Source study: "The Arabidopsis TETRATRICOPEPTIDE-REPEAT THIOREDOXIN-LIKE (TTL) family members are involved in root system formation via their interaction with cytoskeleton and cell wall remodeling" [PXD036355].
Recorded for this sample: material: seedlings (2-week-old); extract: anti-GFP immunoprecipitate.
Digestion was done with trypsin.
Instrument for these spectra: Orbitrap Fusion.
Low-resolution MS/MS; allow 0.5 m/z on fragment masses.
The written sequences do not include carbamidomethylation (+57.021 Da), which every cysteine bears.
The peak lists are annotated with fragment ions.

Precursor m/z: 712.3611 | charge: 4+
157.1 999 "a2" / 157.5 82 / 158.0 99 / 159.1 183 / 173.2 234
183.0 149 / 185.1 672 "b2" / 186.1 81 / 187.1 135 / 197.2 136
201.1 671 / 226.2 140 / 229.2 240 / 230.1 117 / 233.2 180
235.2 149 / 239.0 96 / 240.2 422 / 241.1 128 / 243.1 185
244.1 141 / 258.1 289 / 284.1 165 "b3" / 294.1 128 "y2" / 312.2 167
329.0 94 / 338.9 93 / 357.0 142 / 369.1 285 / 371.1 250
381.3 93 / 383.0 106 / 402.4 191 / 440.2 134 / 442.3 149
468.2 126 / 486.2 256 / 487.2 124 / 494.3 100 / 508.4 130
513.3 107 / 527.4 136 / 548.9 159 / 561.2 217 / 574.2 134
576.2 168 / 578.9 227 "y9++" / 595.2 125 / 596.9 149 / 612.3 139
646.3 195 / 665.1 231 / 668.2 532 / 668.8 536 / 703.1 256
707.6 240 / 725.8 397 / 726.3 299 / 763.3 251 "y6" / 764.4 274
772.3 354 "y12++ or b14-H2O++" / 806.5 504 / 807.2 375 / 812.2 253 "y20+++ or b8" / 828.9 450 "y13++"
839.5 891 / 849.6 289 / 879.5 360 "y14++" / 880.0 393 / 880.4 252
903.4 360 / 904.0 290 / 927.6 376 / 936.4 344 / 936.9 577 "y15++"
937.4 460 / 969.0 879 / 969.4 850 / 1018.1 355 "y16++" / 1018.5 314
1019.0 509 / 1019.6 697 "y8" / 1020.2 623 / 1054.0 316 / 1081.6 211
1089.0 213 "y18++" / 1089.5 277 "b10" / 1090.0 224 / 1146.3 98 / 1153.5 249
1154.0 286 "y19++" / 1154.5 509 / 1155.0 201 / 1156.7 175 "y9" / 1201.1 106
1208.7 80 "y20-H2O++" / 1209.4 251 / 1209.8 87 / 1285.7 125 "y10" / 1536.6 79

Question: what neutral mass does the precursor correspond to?
Result 2845.415 Da; calc: (m/z − 1.00728) × 4.

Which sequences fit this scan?
ALVEQEAAYNTLEEEHKQINELFK
Certainty: confident
Competing matches: none